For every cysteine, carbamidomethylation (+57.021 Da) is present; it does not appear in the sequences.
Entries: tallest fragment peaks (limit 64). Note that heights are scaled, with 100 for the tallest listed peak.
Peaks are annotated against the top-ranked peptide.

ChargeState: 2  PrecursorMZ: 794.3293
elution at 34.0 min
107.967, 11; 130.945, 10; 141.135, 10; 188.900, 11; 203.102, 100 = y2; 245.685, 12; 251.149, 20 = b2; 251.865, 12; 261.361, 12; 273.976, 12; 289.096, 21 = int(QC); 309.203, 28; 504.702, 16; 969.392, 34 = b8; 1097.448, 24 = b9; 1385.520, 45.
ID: HLCDSLNEQCQPS - probable
Modified residues: only the fixed ones
Calculated monoisotopic mass: 1586.6453 Da
Precursor error: -0.8 ppm
Explained intensity: 53%
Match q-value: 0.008
Source protein: Pancreatic secretory granule membrane major glycoprotein GP2 (GP2, P55259)
Residues: 464-476
Protein's organism: Homo sapiens

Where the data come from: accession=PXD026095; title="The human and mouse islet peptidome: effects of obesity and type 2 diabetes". Species in the dataset: Homo sapiens and Mus musculus. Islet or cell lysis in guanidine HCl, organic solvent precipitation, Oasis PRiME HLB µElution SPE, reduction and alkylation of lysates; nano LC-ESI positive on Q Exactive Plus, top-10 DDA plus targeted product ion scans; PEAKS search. No protease was used to prepare these peptides.